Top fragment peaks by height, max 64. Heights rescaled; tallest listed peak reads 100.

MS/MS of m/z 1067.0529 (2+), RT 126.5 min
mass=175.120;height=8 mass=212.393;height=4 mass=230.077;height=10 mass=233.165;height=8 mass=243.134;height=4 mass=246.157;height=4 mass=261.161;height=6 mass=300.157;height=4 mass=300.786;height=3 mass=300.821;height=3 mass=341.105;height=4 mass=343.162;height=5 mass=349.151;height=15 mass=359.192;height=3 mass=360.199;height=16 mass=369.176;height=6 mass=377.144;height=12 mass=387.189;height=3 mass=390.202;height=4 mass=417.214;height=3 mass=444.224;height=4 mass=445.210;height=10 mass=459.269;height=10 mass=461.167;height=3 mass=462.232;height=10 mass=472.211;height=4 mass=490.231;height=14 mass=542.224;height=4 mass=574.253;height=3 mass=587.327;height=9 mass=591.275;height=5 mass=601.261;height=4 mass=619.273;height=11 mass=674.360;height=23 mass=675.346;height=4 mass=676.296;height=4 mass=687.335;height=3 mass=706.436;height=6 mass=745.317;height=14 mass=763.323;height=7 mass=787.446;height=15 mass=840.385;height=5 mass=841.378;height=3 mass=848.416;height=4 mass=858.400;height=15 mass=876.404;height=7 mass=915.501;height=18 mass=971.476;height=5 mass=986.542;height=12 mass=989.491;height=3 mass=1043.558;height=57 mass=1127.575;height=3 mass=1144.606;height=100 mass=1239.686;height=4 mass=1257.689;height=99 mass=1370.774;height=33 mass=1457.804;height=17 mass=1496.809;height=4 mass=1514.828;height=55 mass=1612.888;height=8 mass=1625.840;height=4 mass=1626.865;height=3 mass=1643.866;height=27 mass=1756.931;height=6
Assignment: GGDFLEGSIITGAQLSQVNAR
Reliability: confident, 99%
Mods: none
Monoisotopic mass: 2132.0862 Da
Error: +2.4 ppm
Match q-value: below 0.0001
Neutral mass: 2132.091 Da
Peak annotations:
| m/z | ion |
|---|---|
| 175.12 | y1 |
| 246.16 | y2 |
| 360.20 | y3 |
| 459.27 | y4 |
| 587.33 | y5 |
| 674.36 | y6 |
| 787.45 | y7 |
| 915.50 | y8 |
| 986.54 | y9 |
| 1043.56 | y10 |
| 1144.61 | y11 |
| 1257.69 | y12 |
| 1370.77 | y13 |
| 1457.80 | y14 |
| 1514.83 | y15 |
| 1643.87 | y16 |
| 1756.93 | y17 |
| 230.08 | b3 |
| 377.14 | b4 |
| 490.23 | b5 |
| 619.27 | b6 |
| 676.30 | b7 |
| 763.32 | b8 |
| 876.40 | b9 |
| 989.49 | b10 |
| 1127.58 | y11-NH3 |
| 1239.69 | y12-H2O |
| 1496.81 | y15-H2O |
| 1625.84 | y16-H2O |
| 1626.87 | y16-NH3 |
| 472.21 | b5-H2O |
| 601.26 | b6-H2O |
| 745.32 | b8-H2O |
| 858.40 | b9-H2O |
| 971.48 | b10-H2O |
| 349.15 | a4 |
| 462.23 | a5 |
| 591.28 | a6 |
| 848.42 | a9 |
| 233.17 | internal FL-CO |
| 243.13 | internal LE |
| 261.16 | internal FL |
| 300.16 | internal LEG |
| 387.19 | internal LEGS |
| 390.20 | internal FLE |

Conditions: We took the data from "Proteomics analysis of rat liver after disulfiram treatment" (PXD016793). Sample species: Rattus norvegicus. Conditions of this sample: strain: Sprague-Dawley; material: liver; treatment: none (standard diet alone); dose: 0 mg/kg body weight; medium: standard diet; time: 12 weeks. Digestion protease: trypsin. Instrument used: Q Exactive. Fragmentation used: HCD.